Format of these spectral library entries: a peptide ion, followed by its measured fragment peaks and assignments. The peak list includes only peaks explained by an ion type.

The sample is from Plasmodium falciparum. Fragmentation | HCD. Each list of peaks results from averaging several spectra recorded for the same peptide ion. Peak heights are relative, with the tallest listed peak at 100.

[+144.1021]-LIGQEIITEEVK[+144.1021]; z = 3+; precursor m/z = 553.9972
102.06   14 "immonium E"
145.11   32 "whole tag"
186.09   3 "int. GQ"
187.14   4 "int. IT-CO"
197.13   9 "int. IT-H2O"
203.10   15 "int. TE-CO"
213.09   5 "int. TE-H2O"
215.14   7 "int. IT"
230.20   9 "a1"
231.10   18 "int. TE"
241.08   8 "int. EE-H2O"
258.19   21 "b1"
259.09   4 "int. EE"
291.22   100 "y1"
315.13   3 "int. GQE"
342.13   3 "int. TEE-H2O"
343.28   3 "a2"
360.14   8 "int. TEE"
371.28   21 "b2"
390.28   54 "y2"
428.22   3 "int. IGQE"
428.30   13 "b3"
501.32   17 "y3-H2O"
519.33   27 "y3"
528.36   9 "a4"
556.36   37 "b4"
630.36   7 "y4-H2O"
648.37   18 "y4"
668.38   3 "b5-NH3"
731.41   3 "y5-H2O"
749.42   34 "y5"
770.49   3 "a6"
798.49   30 "b6"
862.50   10 "y6"
911.57   4 "b7"
Estimated probability: 0.99

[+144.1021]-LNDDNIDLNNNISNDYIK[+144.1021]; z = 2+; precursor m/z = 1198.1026
136.08   26 "immonium Y"
145.11   31 "whole tag"
183.11   4 "int. IS-H2O"
184.07   7 "int. SN-H2O"
200.14   8 "int. NI-CO"
201.12   5 "int. IS"
202.08   9 "int. SN"
228.13   11 "int. NI"
229.09   21 "int. NN"
230.08   13 "int. ND"
230.20   4 "a1"
258.19   6 "b1"
291.22   100 "y1"
317.11   4 "int. SND"
342.18   4 "int. LNN"
343.14   5 "int. NNN"
343.16   6 "int. DNI"
372.24   8 "b2"
404.30   25 "y2"
567.36   30 "y3"
682.39   13 "y4"
716.34   35 "b5"
796.43   5 "y5"
829.42   16 "b6"
883.47   16 "y6"
927.42   4 "b7-NH3"
996.55   4 "y7"
1171.57   4 "b9"
Estimated probability: 0.99

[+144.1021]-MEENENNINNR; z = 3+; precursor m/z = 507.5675
102.06   30 "immonium E"
145.11   22 "whole tag"
158.09   6 "y1-NH3"
175.12   30 "y1"
229.09   10 "int. NN"
248.16   9 "a1"
272.14   15 "y2-NH3"
276.15   19 "b1"
289.16   24 "y2"
386.18   29 "y3-NH3"
403.21   100 "y3"
405.19   21 "b2"
516.29   38 "y4"
534.24   39 "b3"
613.31   10 "y5-NH3"
630.27   6 "b4-H2O"
630.33   34 "y5"
631.26   9 "b4-NH3"
648.28   44 "b4"
727.35   10 "y6-NH3"
744.38   15 "y6"
777.33   20 "b5"
891.37   9 "b6"
988.38   7 "b7-NH3"
Estimated probability: 0.99

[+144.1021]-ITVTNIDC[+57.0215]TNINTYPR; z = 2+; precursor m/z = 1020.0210
136.08   12 "immonium Y"
145.11   99 "whole tag"
173.13   10 "int. TV-CO"
175.12   24 "y1"
200.14   12 "int. NI-CO"
201.12   9 "int. TV"
216.10   14 "int. TN"
228.13   16 "int. NI"
230.20   37 "a1"
255.15   32 "y2-NH3"
258.19   68 "b1"
272.17   46 "y2"
341.23   41 "b2-H2O"
359.24   98 "b2"
430.32   37 "a3"
435.24   25 "y3"
440.30   36 "b3-H2O"
458.31   77 "b3"
536.28   18 "y4"
541.35   53 "b4-H2O"
559.36   26 "b4"
633.30   11 "y5-NH3"
645.41   8 "a5"
650.33   28 "y5"
655.39   26 "b5-H2O"
656.38   9 "b5-H2O M+1"
673.40   54 "b5"
763.41   12 "y6"
786.48   22 "b6"
877.46   18 "y7"
901.51   14 "b7"
978.50   21 "y8"
1011.52   15 "p-NH3++"
1121.51   8 "y9-NH3"
1138.53   100 "y9"
1253.56   79 "y10"
1366.64   25 "y11"
1463.67   10 "y12-NH3"
1480.69   36 "y12"
1581.73   45 "y13"
1781.85   14 "y15"
Estimated probability: 0.99

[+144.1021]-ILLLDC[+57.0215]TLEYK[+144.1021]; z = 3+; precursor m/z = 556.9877
102.06   5 "immonium E"
133.04   13 "immonium C(cam)"
136.08   19 "immonium Y"
145.11   21 "whole tag"
187.15   13 "int. TL-CO"
199.18   4 "int. LL-CO"
201.12   5 "int. LD-CO"
215.14   13 "int. TL"
227.18   4 "int. LL"
229.12   16 "int. LD"
230.20   6 "a1"
243.14   7 "int. LE"
258.19   16 "b1"
291.22   96 "y1"
342.20   5 "int. LLD"
371.28   37 "b2"
454.28   100 "y2"
456.37   12 "a3"
484.36   87 "b3"
565.31   38 "y3-H2O"
583.32   48 "y3"
597.45   30 "b4"
696.41   19 "y4"
712.48   37 "b5"
797.46   5 "y5"
872.51   7 "b6"
955.55   5 "b7-H2O"
Estimated probability: 0.99

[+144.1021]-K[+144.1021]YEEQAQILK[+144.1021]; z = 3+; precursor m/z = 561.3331
136.08   27 "immonium Y"
145.11   22 "whole tag"
274.19   63 "y1-NH3"
291.21   92 "y1"
355.21   18 "b3++"
404.30   100 "y2"
419.73   35 "b4++"
483.76   79 "b5++"
517.38   49 "y3"
519.28   36 "b6++"
543.30   14 "y8-NH3++"
543.79   13 "y8-NH3++ M+1"
544.29   15 "y8-NH3++ M+2"
555.66   47 "p-NH3+++"
583.31   47 "b7++"
628.42   24 "y4-NH3"
645.44   20 "y4"
716.48   15 "y5"
838.45   14 "b4"
Estimated probability: 0.99